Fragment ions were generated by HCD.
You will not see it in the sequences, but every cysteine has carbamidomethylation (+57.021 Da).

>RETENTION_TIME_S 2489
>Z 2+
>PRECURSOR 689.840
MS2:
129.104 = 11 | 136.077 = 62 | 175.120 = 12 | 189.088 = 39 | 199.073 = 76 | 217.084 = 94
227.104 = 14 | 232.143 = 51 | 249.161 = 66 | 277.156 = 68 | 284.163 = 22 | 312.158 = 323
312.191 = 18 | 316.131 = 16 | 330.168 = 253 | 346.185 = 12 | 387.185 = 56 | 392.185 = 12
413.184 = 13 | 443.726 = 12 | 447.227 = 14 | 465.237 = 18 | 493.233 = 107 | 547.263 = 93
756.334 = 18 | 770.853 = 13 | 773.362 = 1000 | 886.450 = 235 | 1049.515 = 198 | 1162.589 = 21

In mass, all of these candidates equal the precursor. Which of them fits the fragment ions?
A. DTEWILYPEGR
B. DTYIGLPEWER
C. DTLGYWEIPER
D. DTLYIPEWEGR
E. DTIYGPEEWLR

Option D: DTLYIPEWEGR.

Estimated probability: 99%
Peaks accounted for:
m/z 175.120: y1
m/z 232.143: y2
m/z 547.263: y4
m/z 773.362: y6
m/z 387.185: y6^2+
m/z 886.450: y7
m/z 443.726: y7^2+
m/z 1049.515: y8
m/z 1162.589: y9
m/z 217.084: b2
m/z 330.168: b3
m/z 493.233: b4
m/z 756.334: y6-NH3
m/z 199.073: b2-H2O
m/z 312.158: b3-H2O
m/z 189.088: a2
m/z 465.237: a4
m/z 227.104: int PE
m/z 249.161: int LY-CO
m/z 277.156: int LY
m/z 316.131: int EW
m/z 413.184: int PEW
m/z 136.077: Imm-Y